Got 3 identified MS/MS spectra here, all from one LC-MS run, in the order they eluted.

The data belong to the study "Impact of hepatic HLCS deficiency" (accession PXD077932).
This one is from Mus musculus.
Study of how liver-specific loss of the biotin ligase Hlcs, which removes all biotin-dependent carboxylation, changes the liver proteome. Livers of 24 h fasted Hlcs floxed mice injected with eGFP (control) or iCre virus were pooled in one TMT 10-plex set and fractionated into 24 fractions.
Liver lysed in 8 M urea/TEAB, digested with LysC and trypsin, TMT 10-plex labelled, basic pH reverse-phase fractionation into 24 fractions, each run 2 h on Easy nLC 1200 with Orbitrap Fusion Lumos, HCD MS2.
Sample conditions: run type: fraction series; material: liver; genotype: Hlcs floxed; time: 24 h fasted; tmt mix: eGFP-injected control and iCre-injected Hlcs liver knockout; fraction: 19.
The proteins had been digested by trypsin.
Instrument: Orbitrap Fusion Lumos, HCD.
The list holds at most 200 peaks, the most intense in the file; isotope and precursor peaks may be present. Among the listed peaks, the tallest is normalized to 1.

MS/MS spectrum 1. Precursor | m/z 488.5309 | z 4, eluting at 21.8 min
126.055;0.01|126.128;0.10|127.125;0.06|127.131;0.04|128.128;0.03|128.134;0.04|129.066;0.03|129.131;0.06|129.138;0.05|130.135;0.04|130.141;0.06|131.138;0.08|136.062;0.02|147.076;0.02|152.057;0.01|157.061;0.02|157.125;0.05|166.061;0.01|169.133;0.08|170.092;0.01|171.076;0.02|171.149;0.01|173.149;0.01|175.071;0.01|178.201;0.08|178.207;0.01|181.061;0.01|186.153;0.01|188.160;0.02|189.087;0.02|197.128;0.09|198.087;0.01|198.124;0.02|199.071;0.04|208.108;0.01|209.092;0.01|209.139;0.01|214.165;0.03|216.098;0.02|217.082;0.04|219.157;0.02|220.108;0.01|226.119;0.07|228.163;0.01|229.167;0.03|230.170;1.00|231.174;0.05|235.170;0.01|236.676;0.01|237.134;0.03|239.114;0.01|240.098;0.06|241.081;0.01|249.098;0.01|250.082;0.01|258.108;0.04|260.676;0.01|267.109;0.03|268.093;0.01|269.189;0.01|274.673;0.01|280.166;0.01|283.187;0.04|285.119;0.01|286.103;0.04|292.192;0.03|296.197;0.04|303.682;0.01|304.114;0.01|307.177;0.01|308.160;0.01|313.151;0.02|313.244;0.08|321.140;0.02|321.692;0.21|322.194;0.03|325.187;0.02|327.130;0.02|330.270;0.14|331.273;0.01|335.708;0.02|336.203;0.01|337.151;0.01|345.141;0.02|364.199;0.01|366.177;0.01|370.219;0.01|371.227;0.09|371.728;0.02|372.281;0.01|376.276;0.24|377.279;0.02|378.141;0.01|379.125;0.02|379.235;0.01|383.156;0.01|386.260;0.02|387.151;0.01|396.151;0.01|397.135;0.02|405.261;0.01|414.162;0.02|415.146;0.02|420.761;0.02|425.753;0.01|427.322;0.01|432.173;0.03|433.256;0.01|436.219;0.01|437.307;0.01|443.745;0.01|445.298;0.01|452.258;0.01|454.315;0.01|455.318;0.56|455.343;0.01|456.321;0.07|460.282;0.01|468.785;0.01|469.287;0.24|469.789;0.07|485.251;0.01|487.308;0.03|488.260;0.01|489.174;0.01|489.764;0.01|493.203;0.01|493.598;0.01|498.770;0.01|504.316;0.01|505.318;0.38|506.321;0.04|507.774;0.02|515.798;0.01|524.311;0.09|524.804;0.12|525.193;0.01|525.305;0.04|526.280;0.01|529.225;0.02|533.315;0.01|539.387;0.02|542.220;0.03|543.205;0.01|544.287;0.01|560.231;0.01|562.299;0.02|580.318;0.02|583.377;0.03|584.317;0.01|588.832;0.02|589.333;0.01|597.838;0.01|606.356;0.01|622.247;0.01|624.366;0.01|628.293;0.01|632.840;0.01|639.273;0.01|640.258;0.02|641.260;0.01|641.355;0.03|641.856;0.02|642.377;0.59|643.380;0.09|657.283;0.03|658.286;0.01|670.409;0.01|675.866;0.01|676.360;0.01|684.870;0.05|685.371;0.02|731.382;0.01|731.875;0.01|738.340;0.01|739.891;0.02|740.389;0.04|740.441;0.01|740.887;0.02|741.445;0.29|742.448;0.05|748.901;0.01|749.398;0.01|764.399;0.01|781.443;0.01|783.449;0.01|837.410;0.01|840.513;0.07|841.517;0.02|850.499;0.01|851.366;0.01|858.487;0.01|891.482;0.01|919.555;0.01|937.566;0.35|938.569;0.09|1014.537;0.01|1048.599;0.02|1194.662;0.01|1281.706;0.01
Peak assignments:
  376.276 y1 +K[+229.1629]
  505.318 y2 +E
  642.377 y3 +H
  321.692 y3++
  741.445 y4 +V
  371.227 y4++
  840.513 y5 +V
  420.761 y5++
  937.566 y6 +P
  469.287 y6++
  533.315 y7++ +Q
  1194.662 y8 +E
  597.838 y8++
  1281.706 y9 +S
  641.355 y9++
  684.870 y10++ +S
  748.901 y11++ +Q
  455.318 b2 +K[+229.1629]P
  228.163 b2++
  583.377 b3 +Q
  292.192 b3++
  670.409 b4 +S
  335.708 b4++
  443.745 b6++ +SE
  1014.537 b7 +Q
  507.774 b7++
  487.308 y2-H2O
  624.366 y3-H2O
  919.555 y6-H2O
  460.282 y6-H2O++
  1048.599 y7-NH3
  524.311 y7-H2O++
  524.804 y7-NH3++
  588.832 y8-H2O++
  632.840 y9-NH3++
  675.866 y10-H2O++
  676.360 y10-NH3++
  739.891 y11-H2O++
  740.389 y11-NH3++
  437.307 b2-H2O
  219.157 b2-H2O++
  283.187 b3-H2O++
  370.219 b5-H2O++
  498.770 b7-H2O++
  330.270 a1
  427.322 a2
  147.076 int(SS-CO)
  157.061 int(SS-H2O)
  169.133 int(PV-CO)
  175.071 int(SS)
  189.087 int(SE-CO)
  197.128 int(PV)
  198.087 int(QS-H2O)
  198.124 int(PQ-CO)
  199.071 int(SE-H2O)
  209.139 int(VH-CO)
  216.098 int(QS)
  217.082 int(SE)
  226.119 int(PQ)
  237.134 int(VH)
  239.114 int(HE-CO)
  240.098 int(EQ-H2O)
  249.098 int(HE-H2O)
  258.108 int(EQ)
  267.109 int(HE)
  286.103 int(SSE-H2O)
  296.197 int(PVV)
  304.114 int(SSE)
  313.151 int(PQS)
  325.187 int(QPV)
  327.130 int(SEQ-H2O)
  336.203 int(VVH)
  345.141 int(SEQ)
  366.177 int(VHE)
  432.173 int(QSSE)
  433.256 int(PVVH)
  529.225 int(PQSSE)
  562.299 int(PVVHE)
  657.283 int(PQSSEQ)
  230.170 whole tag
  126.128 tag reporter
  127.125 tag reporter
  127.131 tag reporter
  128.128 tag reporter
  128.134 tag reporter
  129.131 tag reporter
  129.138 tag reporter
  130.135 tag reporter
  130.141 tag reporter
  131.138 tag reporter
  231.174 whole tag iso1
  322.194 y3++ iso1
  331.273 a1 iso1
  371.728 y4++ iso1
  377.279 y1 iso1
  456.321 b2 iso1
  469.789 y6++ iso1
  506.321 y2 iso1
  525.305 y7-NH3++ iso1
  589.333 y8-H2O++ iso1
  641.856 y9++ iso1
  643.380 y3 iso1
  658.286 int(PQSSEQ) iso1
  685.371 y10++ iso1
  740.887 y11-NH3++ iso1
  742.448 y4 iso1
  749.398 y11++ iso1
  841.517 y5 iso1
  938.569 y6 iso1
Proposed peptide: K[+229.1629]PQSSEQPVVHEK[+229.1629]
Assignment confidence: 95%

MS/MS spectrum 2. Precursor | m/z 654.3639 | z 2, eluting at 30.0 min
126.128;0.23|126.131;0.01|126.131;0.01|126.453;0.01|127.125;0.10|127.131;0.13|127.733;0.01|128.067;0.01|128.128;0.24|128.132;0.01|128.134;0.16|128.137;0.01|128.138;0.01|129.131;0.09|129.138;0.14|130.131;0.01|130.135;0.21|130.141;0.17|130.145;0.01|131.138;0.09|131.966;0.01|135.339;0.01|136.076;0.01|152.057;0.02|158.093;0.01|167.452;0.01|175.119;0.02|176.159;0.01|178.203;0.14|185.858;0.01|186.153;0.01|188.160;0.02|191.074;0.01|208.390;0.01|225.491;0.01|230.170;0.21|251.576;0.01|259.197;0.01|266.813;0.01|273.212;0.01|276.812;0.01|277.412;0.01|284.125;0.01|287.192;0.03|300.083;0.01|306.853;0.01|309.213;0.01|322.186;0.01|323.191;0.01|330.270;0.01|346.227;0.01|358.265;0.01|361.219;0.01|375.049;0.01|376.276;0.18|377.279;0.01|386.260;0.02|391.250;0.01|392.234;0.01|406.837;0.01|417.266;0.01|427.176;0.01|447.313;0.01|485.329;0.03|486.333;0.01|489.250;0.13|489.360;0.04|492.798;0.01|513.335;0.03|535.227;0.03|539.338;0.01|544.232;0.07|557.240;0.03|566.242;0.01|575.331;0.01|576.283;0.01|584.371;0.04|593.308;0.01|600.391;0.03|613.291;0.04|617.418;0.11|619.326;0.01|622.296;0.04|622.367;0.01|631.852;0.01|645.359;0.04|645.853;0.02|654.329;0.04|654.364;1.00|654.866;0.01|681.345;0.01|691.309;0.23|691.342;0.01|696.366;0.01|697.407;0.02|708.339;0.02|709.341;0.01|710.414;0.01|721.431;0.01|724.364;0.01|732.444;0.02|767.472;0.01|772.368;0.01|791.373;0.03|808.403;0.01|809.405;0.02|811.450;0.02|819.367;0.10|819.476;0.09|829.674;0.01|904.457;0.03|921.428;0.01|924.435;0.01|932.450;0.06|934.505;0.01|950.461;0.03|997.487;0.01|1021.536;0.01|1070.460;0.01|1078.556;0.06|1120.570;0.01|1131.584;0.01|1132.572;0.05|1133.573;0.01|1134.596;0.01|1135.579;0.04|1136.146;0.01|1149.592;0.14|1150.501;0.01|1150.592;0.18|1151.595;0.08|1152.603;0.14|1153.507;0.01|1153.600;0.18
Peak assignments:
  376.276 y1 +K[+229.1629]
  489.360 y2 +L
  617.418 y3 +Q
  732.444 y4 +D
  819.476 y5 +S
  934.505 y6 +D
  1021.536 y7 +S
  287.192 b1 +[+229.1629]-G
  489.250 b3 +SD
  576.283 b4 +S
  691.309 b5 +D
  819.367 b6 +Q
  932.450 b7 +L
  358.265 y1-H2O
  600.391 y3-NH3
  259.197 a1
  346.227 a2
  791.373 a6
  904.457 a7
  645.359 precursor-H2O++
  645.853 precursor-NH3++
  654.364 precursor++
  230.170 whole tag
  126.128 tag reporter
  126.131 tag reporter
  126.131 tag reporter
  127.125 tag reporter
  127.131 tag reporter
  128.128 tag reporter
  128.132 tag reporter
  128.134 tag reporter
  128.137 tag reporter
  128.138 tag reporter
  129.131 tag reporter
  129.138 tag reporter
  130.131 tag reporter
  130.135 tag reporter
  130.141 tag reporter
  130.145 tag reporter
  131.138 tag reporter
  377.279 y1 iso1
  654.866 precursor++ iso1
Proposed peptide: [+229.1629]-GSDSDQLK[+229.1629]
Assignment confidence: 99%

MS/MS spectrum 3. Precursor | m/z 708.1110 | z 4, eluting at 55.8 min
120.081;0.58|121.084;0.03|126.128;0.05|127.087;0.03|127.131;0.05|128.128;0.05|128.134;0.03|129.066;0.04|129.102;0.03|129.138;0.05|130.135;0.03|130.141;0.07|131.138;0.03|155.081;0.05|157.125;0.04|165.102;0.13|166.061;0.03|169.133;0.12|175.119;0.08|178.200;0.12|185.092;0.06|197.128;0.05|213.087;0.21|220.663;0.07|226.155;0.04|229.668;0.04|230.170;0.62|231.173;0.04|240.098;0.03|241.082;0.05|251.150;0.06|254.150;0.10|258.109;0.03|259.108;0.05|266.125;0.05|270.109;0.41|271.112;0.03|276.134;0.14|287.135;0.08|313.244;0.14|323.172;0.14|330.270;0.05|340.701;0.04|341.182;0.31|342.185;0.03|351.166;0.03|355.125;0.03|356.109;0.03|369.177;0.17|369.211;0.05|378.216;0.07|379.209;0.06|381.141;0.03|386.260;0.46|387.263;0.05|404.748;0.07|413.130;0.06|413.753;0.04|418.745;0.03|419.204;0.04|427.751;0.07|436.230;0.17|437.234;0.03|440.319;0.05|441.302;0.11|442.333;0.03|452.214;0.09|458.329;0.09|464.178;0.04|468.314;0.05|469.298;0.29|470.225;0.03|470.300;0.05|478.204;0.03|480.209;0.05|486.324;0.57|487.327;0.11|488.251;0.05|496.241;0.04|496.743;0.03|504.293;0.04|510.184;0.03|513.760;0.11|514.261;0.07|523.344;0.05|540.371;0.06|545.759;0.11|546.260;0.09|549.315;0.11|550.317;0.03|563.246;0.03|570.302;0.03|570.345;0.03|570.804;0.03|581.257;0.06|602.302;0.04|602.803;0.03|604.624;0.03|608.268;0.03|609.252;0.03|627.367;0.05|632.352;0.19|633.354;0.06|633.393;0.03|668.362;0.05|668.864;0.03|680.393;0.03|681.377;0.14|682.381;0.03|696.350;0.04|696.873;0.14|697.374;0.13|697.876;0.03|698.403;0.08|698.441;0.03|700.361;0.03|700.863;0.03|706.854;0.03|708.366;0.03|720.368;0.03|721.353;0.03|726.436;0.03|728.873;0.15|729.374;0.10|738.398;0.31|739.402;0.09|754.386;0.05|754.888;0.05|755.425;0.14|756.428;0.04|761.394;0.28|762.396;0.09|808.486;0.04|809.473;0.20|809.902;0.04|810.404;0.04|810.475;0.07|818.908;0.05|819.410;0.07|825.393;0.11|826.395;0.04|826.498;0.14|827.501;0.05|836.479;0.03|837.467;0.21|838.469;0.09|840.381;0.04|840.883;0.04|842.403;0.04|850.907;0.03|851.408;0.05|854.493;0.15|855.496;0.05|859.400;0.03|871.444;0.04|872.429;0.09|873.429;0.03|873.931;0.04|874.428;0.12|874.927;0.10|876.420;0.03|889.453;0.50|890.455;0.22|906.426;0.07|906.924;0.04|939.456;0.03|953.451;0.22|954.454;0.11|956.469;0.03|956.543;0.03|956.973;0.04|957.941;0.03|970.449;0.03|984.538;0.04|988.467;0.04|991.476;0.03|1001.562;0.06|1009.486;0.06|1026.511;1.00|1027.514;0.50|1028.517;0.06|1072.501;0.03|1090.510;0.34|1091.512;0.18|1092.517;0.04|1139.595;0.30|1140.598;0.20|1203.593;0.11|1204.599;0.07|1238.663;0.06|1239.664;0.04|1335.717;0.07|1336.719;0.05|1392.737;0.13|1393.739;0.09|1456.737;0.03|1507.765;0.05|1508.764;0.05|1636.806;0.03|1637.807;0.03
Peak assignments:
  175.119 y1 +R
  379.209 y3 +GF
  436.230 y4 +G
  549.315 y5 +I
  696.350 y6 +M[+15.9949]
  825.393 y7 +E
  953.451 y8 +Q
  1090.510 y9 +H
  545.759 y9++
  1203.593 y10 +I
  602.302 y10++
  700.361 y12++ +PV
  1456.737 y13 +G
  728.873 y13++
  850.907 y15++ +ED
  988.467 y17++ +FQ
  486.324 b2 +QK[+229.1629]
  698.403 b4 +PD
  755.425 b5 +G
  378.216 b5++
  854.493 b6 +V
  427.751 b6++
  1001.562 b7 +F
  419.204 y4-NH3
  632.352 y6-CH4SO
  761.394 y7-CH4SO
  889.453 y8-CH4SO
  1026.511 y9-CH4SO
  1072.501 y9-H2O
  513.760 y9-CH4SO++
  1139.595 y10-CH4SO
  570.302 y10-CH4SO++
  1238.663 y11-CH4SO
  1335.717 y12-CH4SO
  668.362 y12-CH4SO++
  1392.737 y13-CH4SO
  696.873 y13-CH4SO++
  1507.765 y14-CH4SO
  1636.806 y15-CH4SO
  818.908 y15-CH4SO++
  906.426 y16-NH3++
  956.469 y17-CH4SO++
  468.314 b2-H2O
  469.298 b2-NH3
  680.393 b4-H2O
  681.377 b4-NH3
  340.701 b4-H2O++
  738.398 b5-NH3
  369.211 b5-H2O++
  836.479 b6-H2O
  837.467 b6-NH3
  418.745 b6-H2O++
  984.538 b7-NH3
  458.329 a2
  826.498 a6
  254.150 int(GPV)
  270.109 int(PDG)
  369.177 int(PDGV)
  570.345 int(K[+229.1629]PD)
  627.367 int(K[+229.1629]PDG)
  120.081 Imm-F
  230.170 whole tag
  126.128 tag reporter
  127.131 tag reporter
  128.128 tag reporter
  128.134 tag reporter
  129.138 tag reporter
  130.135 tag reporter
  130.141 tag reporter
  131.138 tag reporter
  121.084 Imm-F iso1
  231.173 whole tag iso1
  271.112 int(PDG) iso1
  437.234 y4 iso1
  470.300 b2-NH3 iso1
  487.327 b2 iso1
  514.261 y9-CH4SO++ iso1
  546.260 y9++ iso1
  550.317 y5 iso1
  570.804 y10-CH4SO++ iso1
  602.803 y10++ iso1
  633.354 y6-CH4SO iso1
  668.864 y12-CH4SO++ iso1
  682.381 b4-NH3 iso1
  697.374 y13-CH4SO++ iso1
  697.876 y13-CH4SO++ iso2
  700.863 y12++ iso1
  729.374 y13++ iso1
  739.402 b5-NH3 iso1
  756.428 b5 iso1
  762.396 y7-CH4SO iso1
  819.410 y15-CH4SO++ iso1
  826.395 y7 iso1
  827.501 a6 iso1
  838.469 b6-NH3 iso1
  851.408 y15++ iso1
  855.496 b6 iso1
  890.455 y8-CH4SO iso1
  906.924 y16-NH3++ iso1
  954.454 y8 iso1
  956.973 y17-CH4SO++ iso1
  1027.514 y9-CH4SO iso1
  1028.517 y9-CH4SO iso2
  1091.512 y9 iso1
  1092.517 y9 iso2
  1140.598 y10-CH4SO iso1
  1204.599 y10 iso1
  1239.664 y11-CH4SO iso1
  1336.719 y12-CH4SO iso1
  1393.739 y13-CH4SO iso1
  1508.764 y14-CH4SO iso1
  1637.807 y15-CH4SO iso1
Proposed peptide: QK[+229.1629]PDGVFQEDGPVIHQEM[+15.9949]IGGFR
Assignment confidence: 99%